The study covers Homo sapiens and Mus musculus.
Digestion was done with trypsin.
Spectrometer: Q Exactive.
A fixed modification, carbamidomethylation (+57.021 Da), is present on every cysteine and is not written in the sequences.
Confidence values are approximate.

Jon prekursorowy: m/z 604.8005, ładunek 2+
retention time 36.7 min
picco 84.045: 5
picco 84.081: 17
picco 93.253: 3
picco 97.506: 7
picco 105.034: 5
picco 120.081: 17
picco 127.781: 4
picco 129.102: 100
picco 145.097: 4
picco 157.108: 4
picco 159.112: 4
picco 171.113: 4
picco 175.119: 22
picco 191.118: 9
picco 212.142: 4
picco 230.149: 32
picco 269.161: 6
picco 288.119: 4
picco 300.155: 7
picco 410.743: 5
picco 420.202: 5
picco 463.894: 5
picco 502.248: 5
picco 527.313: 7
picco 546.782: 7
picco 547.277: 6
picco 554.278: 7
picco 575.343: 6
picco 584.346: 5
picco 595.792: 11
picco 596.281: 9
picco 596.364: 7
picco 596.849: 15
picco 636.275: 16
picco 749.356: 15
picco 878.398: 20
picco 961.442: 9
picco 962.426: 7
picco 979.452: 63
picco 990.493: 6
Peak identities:
mz,ion
175.12,y1
420.20,y3
636.28,y5
749.36,y6
878.40,y7
979.45,y8
554.28,y9^2
230.15,b2
157.11,y1-H2O
961.44,y8-H2O
962.43,y8-NH3
212.14,b2-H2O
595.79,prec-H2O^2
596.28,prec-NH3^2
84.05,Imm-E-H2O
84.08,Imm-K-NH3
Best match: TKTEISEMNR
Probability: 99%
Could also be: nothing close
Mods: none | Calculated monoisotopic mass: 1207.5867 Da | Explained intensity: 50% | Bond coverage: 7 of 9 | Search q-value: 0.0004 | Order not fixed by the main ion series: S6-E7, M8-N9